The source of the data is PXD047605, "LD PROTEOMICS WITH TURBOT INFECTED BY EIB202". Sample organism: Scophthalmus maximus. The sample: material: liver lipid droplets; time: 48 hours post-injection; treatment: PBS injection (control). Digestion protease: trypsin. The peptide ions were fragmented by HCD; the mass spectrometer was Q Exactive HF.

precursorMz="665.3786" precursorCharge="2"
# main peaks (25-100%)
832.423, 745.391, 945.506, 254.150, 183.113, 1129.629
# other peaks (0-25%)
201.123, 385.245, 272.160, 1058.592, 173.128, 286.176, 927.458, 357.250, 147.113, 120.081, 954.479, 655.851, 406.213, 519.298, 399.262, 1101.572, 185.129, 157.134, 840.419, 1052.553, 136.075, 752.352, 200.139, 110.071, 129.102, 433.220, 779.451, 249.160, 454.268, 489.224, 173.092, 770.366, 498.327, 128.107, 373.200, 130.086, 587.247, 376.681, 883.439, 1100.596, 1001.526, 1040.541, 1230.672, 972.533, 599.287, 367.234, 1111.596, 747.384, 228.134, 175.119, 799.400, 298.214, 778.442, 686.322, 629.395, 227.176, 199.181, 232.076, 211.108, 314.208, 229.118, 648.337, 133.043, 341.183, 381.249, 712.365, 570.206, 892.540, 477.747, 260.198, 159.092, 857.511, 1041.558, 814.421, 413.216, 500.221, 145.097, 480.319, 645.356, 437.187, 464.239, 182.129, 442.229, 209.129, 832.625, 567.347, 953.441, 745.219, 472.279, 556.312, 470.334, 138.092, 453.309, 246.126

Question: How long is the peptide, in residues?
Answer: A total of 12 residues.

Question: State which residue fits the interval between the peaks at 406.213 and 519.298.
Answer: Gap of 113.085 observed, consistent with residue mass 113.084 for leucine or isoleucine (L/I).

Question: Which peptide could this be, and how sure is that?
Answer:
#1 VTALLSPELC(+57.02)VK 0.99

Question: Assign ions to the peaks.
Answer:
129.10 → y1-H2O
130.09 → y1-NH3
133.04 → Imm-C(cam)
145.10 → int(TA-CO)
147.11 → y1
157.13 → int(AL-CO)
173.09 → int(TA)
173.13 → a2
183.11 → b2-H2O
185.13 → int(AL)
199.18 → int(LL-CO)
201.12 → b2
227.18 → int(LL)
254.15 → b3-H2O
272.16 → b3
286.18 → int(TAL)
298.21 → int(ALL)
314.21 → int(LLS)
357.25 → a4
367.23 → b4-H2O
373.20 → y6^2+
385.25 → b4
399.26 → int(TALL)
406.21 → y3
470.33 → a5
480.32 → b5-H2O
498.33 → b5
519.30 → y4
556.31 → y10-H2O^2+
567.35 → b6-H2O
599.29 → int(PELC(+57.02)V)
648.34 → y5
745.39 → y6
814.42 → y7-H2O
832.42 → y7
945.51 → y8
1041.56 → y9-NH3
1058.59 → y9
1129.63 → y10
1230.67 → y11
Another precursor seems to contribute: HGFFPPSLALSGAEAVEHK, charge 3, m/z 665.34; its peaks: y3 413.22, b4 489.22, y6 712.37, b7 770.37, y8 840.42, y9 927.46, b9 954.48, y10 1040.54